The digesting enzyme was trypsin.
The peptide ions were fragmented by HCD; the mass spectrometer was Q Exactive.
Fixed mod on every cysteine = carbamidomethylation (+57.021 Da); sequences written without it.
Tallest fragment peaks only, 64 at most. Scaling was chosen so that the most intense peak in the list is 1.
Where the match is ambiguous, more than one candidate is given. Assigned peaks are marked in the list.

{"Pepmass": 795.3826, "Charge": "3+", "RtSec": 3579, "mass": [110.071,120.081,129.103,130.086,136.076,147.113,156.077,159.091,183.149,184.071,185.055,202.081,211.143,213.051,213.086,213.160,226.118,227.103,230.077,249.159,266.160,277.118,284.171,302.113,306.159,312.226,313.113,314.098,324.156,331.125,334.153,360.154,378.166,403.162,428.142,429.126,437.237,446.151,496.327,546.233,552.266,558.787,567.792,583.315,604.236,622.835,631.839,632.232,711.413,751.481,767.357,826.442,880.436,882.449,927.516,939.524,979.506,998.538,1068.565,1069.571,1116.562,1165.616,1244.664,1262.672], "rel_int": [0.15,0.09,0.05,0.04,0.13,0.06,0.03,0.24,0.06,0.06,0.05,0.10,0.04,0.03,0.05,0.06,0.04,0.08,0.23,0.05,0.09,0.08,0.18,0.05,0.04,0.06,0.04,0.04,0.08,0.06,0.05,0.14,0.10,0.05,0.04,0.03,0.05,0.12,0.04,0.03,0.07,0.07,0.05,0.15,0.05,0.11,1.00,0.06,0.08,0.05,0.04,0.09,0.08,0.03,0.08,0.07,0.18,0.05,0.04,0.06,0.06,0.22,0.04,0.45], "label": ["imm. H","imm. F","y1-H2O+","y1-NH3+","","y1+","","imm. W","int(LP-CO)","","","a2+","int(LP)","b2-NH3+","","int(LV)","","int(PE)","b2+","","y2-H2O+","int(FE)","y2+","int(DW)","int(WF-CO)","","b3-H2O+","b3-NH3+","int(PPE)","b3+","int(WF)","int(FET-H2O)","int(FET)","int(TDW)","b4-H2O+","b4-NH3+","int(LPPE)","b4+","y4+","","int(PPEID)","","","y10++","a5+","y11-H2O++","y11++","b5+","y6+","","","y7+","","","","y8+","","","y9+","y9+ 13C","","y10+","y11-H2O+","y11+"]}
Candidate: NDTDWFETLPPEIDSQLVHK 99%
Molecular formula: C107H158N26O36 | Error: -3.0 ppm | Bonds covered: 13 of 19 | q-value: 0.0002 | Neutral mass: 2383.126 Da | Order not fixed by the main ion series: N1-D2, F6-L9, S15-Q16, L17-V18